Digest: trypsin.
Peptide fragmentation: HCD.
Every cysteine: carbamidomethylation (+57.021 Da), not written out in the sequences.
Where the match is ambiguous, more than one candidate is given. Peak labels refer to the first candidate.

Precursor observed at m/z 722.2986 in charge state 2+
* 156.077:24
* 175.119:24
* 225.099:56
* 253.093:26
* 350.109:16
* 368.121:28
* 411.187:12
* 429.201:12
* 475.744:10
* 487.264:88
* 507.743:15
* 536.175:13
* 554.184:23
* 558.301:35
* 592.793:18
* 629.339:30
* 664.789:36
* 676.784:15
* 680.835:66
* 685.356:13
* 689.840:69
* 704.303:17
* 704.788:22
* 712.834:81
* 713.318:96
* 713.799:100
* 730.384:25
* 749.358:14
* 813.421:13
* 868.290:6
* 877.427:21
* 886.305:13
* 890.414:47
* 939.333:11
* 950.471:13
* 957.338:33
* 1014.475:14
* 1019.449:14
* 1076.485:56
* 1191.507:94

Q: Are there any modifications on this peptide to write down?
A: Yes, deamidation on N1.

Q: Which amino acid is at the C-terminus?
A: Arginine (R)

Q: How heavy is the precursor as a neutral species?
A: Subtract 1.00728 from the m/z and multiply the result by 2: 1442.583 Da.

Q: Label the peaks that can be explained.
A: 175.119 [y1 +R], 487.264 [y4 +PTN], 558.301 [y5 +A], 629.339 [y6 +A], 730.384 [y7 +T], 890.414 [y8 +C], 1019.449 [y9 +E], 1076.485 [y10 +G], 1191.507 [y11 +D], 664.789 [y12(2+) +H], 253.093 [b2 +N(+0.98)H], 368.121 [b3 +D], 554.184 [b5 +GE], 886.305 [b8 +CTA], 957.338 [b9 +A], 350.109 [b3-18], 536.175 [b5-18], 868.290 [b8-18], 939.333 [b9-18], 225.099 [a2]

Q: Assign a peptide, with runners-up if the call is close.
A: N(+0.98)HDGECTAAPTNR - high, 99%

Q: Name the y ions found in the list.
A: y1, y4, y5, y6, y7, y8, y9, y10, y11 and y12.

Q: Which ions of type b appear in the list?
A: b2, b3, b5, b8 and b9.

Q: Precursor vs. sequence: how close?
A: Computed m/z 722.2995, giving -1.3 ppm error.

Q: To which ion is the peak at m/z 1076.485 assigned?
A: The signal at m/z 1076.485 is annotated y10: the last 10 residues (GECTAAPTNR), charge 1+.